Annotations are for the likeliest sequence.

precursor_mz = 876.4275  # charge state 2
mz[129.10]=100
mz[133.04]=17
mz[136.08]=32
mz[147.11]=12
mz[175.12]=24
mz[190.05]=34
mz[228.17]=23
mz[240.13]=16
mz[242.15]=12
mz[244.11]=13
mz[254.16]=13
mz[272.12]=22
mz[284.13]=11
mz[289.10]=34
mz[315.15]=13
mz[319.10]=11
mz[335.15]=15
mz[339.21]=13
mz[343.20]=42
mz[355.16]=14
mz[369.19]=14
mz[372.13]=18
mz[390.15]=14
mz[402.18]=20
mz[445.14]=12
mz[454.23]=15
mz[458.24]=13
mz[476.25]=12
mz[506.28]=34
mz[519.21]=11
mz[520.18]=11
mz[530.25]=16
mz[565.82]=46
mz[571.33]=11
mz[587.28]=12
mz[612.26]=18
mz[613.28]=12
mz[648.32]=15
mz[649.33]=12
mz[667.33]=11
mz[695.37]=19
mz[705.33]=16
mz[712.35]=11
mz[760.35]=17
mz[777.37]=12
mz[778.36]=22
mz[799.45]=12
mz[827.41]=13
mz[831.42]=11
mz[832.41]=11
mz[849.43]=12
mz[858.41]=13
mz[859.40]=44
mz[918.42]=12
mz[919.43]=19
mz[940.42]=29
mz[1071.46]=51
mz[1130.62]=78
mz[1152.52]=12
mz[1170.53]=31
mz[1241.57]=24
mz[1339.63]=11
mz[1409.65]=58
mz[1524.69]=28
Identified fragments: 133.04 (Imm-C(cam)) | 136.08 (Imm-Y) | 175.12 (y1) | 228.17 (b2) | 240.13 (int(PAA)) | 242.15 (int(AAV)) | 284.13 (int(DPA)) | 335.15 (y2) | 339.21 (int(PAAV)) | 343.20 (b3) | 355.16 (int(DPAA)) | 648.32 (y5) | 705.33 (y12++) | 940.42 (y7) | 1071.46 (y8) | 1152.52 (y9-H2O) | 1170.53 (y9) | 1241.57 (y10) | 1409.65 (y12) | 1524.69 (y13)
Rank 1: VKDPAAVMYELAEC(cam)R
Probability correct: 0.99
Could also be: none close
Calculated monoisotopic mass: 1750.8382 Da | Error: +1.3 ppm | Intensity explained: 35% | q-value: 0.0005 | From protein: Ribulose bisphosphate carboxylase small subunit (rbcS, P24395) | Species: Ectocarpus siliculosus | Measured neutral mass: 1750.840 Da | Peptide ends: one end was not made by the enzyme | Order not shown by the fragments: V1-K2, P4-A5, Y9-E10, L11-E13

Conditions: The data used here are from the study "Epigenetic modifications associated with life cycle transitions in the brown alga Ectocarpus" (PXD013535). The analysed material came from Ectocarpus siliculosus. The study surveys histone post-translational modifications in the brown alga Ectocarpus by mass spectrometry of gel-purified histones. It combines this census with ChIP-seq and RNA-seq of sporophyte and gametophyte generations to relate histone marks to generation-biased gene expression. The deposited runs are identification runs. Sample details: strain: Ec32; material: histones from isolated nuclei; extract: acid-extracted histones, SDS-PAGE gel band, protease digest. Protein cleavage by trypsin. Run on Q Exactive HF-X, fragmented with HCD.